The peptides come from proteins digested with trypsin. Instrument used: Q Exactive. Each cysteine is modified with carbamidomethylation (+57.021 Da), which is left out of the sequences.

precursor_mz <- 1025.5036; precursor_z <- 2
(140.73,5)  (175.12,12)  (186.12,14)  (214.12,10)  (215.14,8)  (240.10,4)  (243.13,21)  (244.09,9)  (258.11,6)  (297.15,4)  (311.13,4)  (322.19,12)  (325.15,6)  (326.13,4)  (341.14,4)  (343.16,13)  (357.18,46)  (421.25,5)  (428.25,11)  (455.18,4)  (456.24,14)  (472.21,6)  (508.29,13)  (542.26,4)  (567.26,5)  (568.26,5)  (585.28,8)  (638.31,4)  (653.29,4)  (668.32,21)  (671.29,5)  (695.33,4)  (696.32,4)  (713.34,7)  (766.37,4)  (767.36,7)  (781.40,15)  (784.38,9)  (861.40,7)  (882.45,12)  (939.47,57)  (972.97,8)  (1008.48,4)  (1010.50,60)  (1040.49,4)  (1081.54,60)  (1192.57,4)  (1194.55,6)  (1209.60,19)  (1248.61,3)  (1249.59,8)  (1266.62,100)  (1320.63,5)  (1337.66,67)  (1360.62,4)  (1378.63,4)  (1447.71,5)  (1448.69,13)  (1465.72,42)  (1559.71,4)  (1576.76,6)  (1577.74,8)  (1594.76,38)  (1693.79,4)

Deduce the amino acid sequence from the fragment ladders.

From precursor m/z 1025.5036 and charge 2+, the neutral mass comes to 2048.993 Da.

y ions read from the C-terminal end; the starting point is water plus a proton (19.018):
y1 175.12: +156.10 = R
y2 322.19: +147.07 = F
y3 421.25: +99.06 = V
y4 508.29: +87.04 = S
y5 668.32: +160.03 = C(+57.02)
y6 781.40: +113.08 = L/I
y7 882.45: +101.05 = T
y8 939.47: +57.02 = G
y9 1010.50: +71.03 = A
y10 1081.54: +71.04 = A
y11 1209.60: +128.06 = Q
y12 1266.62: +57.02 = G
y13 1337.66: +71.04 = A
y14 1465.72: +128.06 = Q
y15 1594.76: +129.04 = E
What is left from the last y ion to MH+: 455.24 = a gap (residues unknown)

The b series goes from the N-terminus, and its starting value is a proton (1.007):
b2 243.13: +242.12 = a gap that may be E + L/I, or K + N (this step gives no order)
b3 357.18: +114.05 = N
b4 456.24: +99.06 = V
b5 585.28: +129.04 = E
b6 713.34: +128.06 = Q
b7 784.38: +71.04 = A
b ion 1040.49: +256.11 = perhaps Q + Q

Putting the steps together: [242.12 Da]NVEQAGQAAGTLCSVFR. This is not a full sequence. Leu and Ile weigh the same, so both are written L.

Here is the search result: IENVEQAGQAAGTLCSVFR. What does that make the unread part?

Gap 242.12 -> IE (242.127)
Peptide mass: 2048.995 Da (calculated).

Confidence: 99%
Ion assignments: {"y1": 175.12, "internal NV-CO": 186.12, "internal NV": 214.12, "a2": 215.14, "internal EQ-H2O": 240.10, "b2": 243.13, "internal EN": 244.09, "internal EQ": 258.11, "y2": 322.19, "internal ENV-H2O": 325.15, "internal ENV": 343.16, "b3": 357.18, "y3": 421.25, "b4": 456.24, "internal ENVE": 472.21, "y4": 508.29, "b5-NH3": 568.26, "b5": 585.28, "y5": 668.32, "b6-H2O": 695.33, "b6-NH3": 696.32, "b6": 713.34, "b7-H2O": 766.37, "b7-NH3": 767.36, "y6": 781.40, "b7": 784.38, "y7": 882.45, "y8": 939.47, "y9": 1010.50, "b10": 1040.49, "y10": 1081.54, "y11-NH3": 1192.57, "y11": 1209.60, "y12-H2O": 1248.61, "y12-NH3": 1249.59, "y12": 1266.62, "y13-NH3": 1320.63, "y13": 1337.66, "y14-H2O": 1447.71, "y14-NH3": 1448.69, "y14": 1465.72, "y15-H2O": 1576.76, "y15-NH3": 1577.74, "y15": 1594.76}